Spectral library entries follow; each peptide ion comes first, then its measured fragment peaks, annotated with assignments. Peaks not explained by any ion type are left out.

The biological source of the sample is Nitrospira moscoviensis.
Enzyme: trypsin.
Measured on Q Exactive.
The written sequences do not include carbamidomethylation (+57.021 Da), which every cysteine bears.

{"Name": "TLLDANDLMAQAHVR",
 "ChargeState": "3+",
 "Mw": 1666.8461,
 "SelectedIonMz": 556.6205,
 "ions": [[159.075, 5, "internal DA-CO"], [175.118, 14, "y1"], [186.087, 3, "internal AN"], [187.070, 4, "internal DA"], [187.143, 100, "a2"], [199.179, 4, "internal LL-CO"], [201.122, 6, "internal LD-CO"], [215.138, 27, "b2"], [227.174, 2, "internal LL"], [229.116, 9, "internal LD"], [230.076, 5, "internal ND"], [237.134, 2, "internal HV"], [274.186, 5, "y2"], [300.153, 5, "internal LDA"], [301.113, 9, "internal DAN"], [343.160, 4, "internal NDL"], [394.219, 3, "y3-NH3"], [406.710, 2, "y7++"], [411.244, 7, "y3"], [416.138, 7, "internal DAND"], [482.280, 10, "y4"], [610.339, 13, "y5"], [681.377, 35, "y6"], [795.396, 3, "y7-NH3"], [812.416, 30, "y7"], [925.503, 12, "y8"], [1040.516, 7, "y9"], [1154.571, 3, "y10"]]}
Chance of being right: 0.99

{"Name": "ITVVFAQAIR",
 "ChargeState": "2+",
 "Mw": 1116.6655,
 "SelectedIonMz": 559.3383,
 "ions": [[84.045, 4, "imm(Q-NH3)"], [86.097, 100, "imm(L/I)"], [101.071, 4, "imm(Q)"], [120.080, 12, "imm(F)"], [158.092, 5, "y1-NH3"], [171.148, 13, "internal VV-CO"], [175.118, 26, "y1"], [187.143, 21, "a2"], [197.128, 36, "b2-H2O"], [199.144, 6, "internal VV"], [215.138, 20, "b2"], [219.149, 2, "internal VF-CO"], [247.144, 3, "internal VF"], [271.175, 4, "y2-NH3"], [288.201, 10, "y2"], [296.196, 23, "b3-H2O"], [314.209, 3, "b3"], [342.208, 2, "y3-NH3"], [347.172, 2, "internal FAQ"], [359.237, 4, "y3"], [418.207, 3, "internal FAQA"], [487.296, 7, "y4"], [705.400, 43, "y6"], [804.468, 32, "y7"], [903.537, 21, "y8"], [1004.587, 7, "y9"]]}
Chance of being right: 0.99

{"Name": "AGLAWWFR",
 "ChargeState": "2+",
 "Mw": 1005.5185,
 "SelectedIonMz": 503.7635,
 "ions": [[86.097, 100, "imm(L/I)"], [101.071, 3, "a2"], [120.081, 8, "imm(F)"], [129.065, 6, "b2"], [143.117, 6, "internal GL-CO"], [158.090, 3, "y1-NH3"], [159.091, 10, "imm(W)"], [171.112, 4, "internal GL"], [175.119, 14, "y1"], [214.154, 2, "a3"], [230.128, 2, "internal AW-CO"], [242.148, 17, "b3"], [258.122, 4, "internal AW"], [305.158, 3, "y2-NH3"], [322.186, 8, "y2"], [491.235, 3, "y3-NH3"], [508.264, 14, "y3"], [694.340, 20, "y4"], [765.377, 20, "y5"]]}
Chance of being right: 0.99